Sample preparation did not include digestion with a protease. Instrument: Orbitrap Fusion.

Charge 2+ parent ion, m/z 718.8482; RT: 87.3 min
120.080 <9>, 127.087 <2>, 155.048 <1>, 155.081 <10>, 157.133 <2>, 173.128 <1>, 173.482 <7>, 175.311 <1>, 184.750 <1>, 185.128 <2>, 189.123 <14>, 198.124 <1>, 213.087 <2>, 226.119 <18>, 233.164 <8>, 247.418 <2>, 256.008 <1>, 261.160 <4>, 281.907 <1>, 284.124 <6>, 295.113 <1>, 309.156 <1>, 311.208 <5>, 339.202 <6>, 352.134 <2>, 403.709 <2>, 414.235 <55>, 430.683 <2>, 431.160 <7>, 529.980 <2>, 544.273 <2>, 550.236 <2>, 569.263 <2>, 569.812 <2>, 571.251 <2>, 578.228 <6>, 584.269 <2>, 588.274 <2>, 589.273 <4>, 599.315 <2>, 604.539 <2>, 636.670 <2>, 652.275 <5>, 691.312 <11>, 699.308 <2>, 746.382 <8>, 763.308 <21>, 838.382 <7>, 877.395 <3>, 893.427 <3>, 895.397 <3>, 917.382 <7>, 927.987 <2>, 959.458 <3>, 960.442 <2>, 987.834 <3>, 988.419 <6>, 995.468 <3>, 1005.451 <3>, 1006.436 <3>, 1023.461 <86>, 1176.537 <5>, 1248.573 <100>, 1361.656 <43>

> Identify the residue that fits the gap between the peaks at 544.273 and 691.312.
The step is 147.039; methionine (M) with oxidation has residue mass 147.035 and matches it.

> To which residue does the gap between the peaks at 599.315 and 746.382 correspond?
The step is 147.067; phenylalanine (F) has residue mass 147.068 and matches it.

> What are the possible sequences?
1) FLPDAM[Oxidation]FGQPGALG - 99%

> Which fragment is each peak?
b12 (1248.573); b9 (1023.461); y5 (414.235); b13 (1361.656); internal-QP (226.119); y2 (189.123); b6 (691.312); internal-PG (155.081); imm F (120.080); y8 (746.382); a2 (233.164); b7 (838.382); internal-PDAM[Oxidation] (431.160); internal-PGAL (339.202); internal-PDA (284.124); internal-PDAM[Oxidation]F (578.228); y12 (1176.537); b2 (261.160); b9-CH4SO (959.458); b9-NH3 (1006.436); a9 (995.468); b8 (895.397); b8-H2O (877.395); y9 (893.427); b9-H2O (1005.451); internal-AL (185.128); internal-PD (213.087); internal-M[Oxidation]FG (352.134); y7 (599.315); internal-AL-CO (157.133); internal-PG-CO (127.087); b5 (544.273); internal-M[Oxidation]F (295.113); internal-QP-CO (198.124)

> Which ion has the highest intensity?
m/z 1248.573 is labelled b12, which refers to the first 12 residues (FLPDAMFGQPGA), charge 1+.

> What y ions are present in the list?
y2, y5, y7, y8, y9 and y12.

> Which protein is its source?
YTH domain-containing family protein 2 (YTHDF2, Q9Y5A9), residues 99 to 112.

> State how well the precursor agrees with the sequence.
Compared with the calculated m/z (718.8476), the error amounts to +0.9 ppm.